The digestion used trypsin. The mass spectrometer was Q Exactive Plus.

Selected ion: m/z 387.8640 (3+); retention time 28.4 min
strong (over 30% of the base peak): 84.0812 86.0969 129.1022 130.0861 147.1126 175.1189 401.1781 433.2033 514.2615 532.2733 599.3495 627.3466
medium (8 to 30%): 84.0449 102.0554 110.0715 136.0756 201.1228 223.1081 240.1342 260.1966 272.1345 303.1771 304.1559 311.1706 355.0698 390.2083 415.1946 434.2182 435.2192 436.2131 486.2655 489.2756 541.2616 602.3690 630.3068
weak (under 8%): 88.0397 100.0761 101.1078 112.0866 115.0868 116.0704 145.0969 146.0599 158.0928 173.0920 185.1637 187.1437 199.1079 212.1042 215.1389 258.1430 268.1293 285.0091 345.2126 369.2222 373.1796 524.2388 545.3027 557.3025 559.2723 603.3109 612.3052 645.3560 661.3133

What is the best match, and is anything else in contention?
1. KVDESAVEER: almost certain, 99%

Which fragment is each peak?
* 175.1189 = y1 +R
* 433.2033 = y3 +EE
* 532.2733 = y4 +V
* 603.3109 = y5 +A
* 559.2723 = b5
* 630.3068 = b6 +A
* 158.0928 = y1-17
* 415.1946 = y3-18
* 514.2615 = y4-18
* 541.2616 = b5-18
* 612.3052 = b6-18
* 101.1078 = a1
* 240.1342 = SAV-18 internal
* 258.1430 = SAV internal
* 84.0449 = Imm-E-18
* 84.0812 = Imm-K-17
* 88.0397 = Imm-D
* 102.0554 = Imm-E
* 112.0866 = Imm-R-17